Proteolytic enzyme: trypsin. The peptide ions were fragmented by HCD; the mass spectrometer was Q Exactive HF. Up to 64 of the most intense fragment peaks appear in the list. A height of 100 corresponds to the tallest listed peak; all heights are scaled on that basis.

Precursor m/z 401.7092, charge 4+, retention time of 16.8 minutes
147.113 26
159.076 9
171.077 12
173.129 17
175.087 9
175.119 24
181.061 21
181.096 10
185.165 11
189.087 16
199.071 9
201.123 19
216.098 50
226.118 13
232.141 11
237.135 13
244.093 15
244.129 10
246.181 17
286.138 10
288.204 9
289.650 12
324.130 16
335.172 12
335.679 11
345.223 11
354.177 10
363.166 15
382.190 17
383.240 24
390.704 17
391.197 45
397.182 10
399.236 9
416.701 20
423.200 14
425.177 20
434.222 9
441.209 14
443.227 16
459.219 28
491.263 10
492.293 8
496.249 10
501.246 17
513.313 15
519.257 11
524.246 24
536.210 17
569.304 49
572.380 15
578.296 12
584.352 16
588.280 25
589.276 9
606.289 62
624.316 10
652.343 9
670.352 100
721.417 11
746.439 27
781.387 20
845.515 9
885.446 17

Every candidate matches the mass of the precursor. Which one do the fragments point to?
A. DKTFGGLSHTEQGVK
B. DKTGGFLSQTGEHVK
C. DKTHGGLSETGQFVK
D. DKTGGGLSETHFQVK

B fits best.

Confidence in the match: near certain, 99%
Interpreted peaks:
| m/z | ion |
|---|---|
| 147.113 | y1+ |
| 159.076 | int. TG |
| 173.129 | int. LS-CO |
| 201.123 | int. LS |
| 216.098 | int. SQ |
| 226.118 | b2-H2O+ |
| 237.135 | int. HV |
| 244.129 | b2+ |
| 246.181 | y2+ |
| 324.130 | int. GEH |
| 335.679 | y6++ |
| 363.166 | int. TGGF |
| 383.240 | y3+ |
| 390.704 | y7-H2O++ |
| 391.197 | y7-NH3++ |
| 423.200 | int. GEHV |
| 425.177 | int. TGEH |
| 434.222 | y8-H2O++ |
| 441.209 | b5-H2O+ |
| 443.227 | y8++ |
| 459.219 | b5+ |
| 569.304 | y5+ |
| 578.296 | a6+ |
| 588.280 | b6-H2O+ |
| 606.289 | b6+ |
| 652.343 | y6-H2O+ |
| 670.352 | y6+ |
| 781.387 | y7-NH3+ |
| 885.446 | y8+ |
Apparently also in the isolation window: AGDLVSSPSLKK, charge 3, m/z 401.23; its peaks: b3+ 244.093, y5+ 572.380, y7+ 746.439, y8+ 845.515